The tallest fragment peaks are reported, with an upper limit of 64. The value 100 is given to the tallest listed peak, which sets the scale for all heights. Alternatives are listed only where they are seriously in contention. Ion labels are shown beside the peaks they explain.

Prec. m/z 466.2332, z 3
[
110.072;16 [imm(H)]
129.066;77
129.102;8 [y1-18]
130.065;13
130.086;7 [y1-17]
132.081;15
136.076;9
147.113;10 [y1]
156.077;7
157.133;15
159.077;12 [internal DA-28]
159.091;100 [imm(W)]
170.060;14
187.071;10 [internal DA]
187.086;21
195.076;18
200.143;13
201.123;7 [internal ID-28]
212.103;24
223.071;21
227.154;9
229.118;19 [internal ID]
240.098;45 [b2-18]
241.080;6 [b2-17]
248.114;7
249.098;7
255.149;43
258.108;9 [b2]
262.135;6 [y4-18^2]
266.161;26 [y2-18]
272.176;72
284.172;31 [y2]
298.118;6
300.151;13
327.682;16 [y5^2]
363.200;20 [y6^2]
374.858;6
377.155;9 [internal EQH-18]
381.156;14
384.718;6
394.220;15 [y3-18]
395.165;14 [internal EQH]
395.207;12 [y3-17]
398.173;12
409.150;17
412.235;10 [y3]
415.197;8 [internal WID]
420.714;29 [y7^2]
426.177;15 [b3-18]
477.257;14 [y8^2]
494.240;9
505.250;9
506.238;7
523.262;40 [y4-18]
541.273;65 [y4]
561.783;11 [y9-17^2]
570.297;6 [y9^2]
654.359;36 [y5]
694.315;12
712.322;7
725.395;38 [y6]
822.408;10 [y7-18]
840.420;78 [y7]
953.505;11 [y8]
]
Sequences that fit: {"Q[+0.9840]QWIDAIEQHK": "moderate, 70%", "QQ[+0.9840]WIDAIEQHK": "very weak, 25%"}
Protein match: Ceramide transfer protein (CERT1, Q9Y5P4)

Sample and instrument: The sample is from Homo sapiens. Proteins were digested with trypsin. The peptide ions were fragmented by HCD.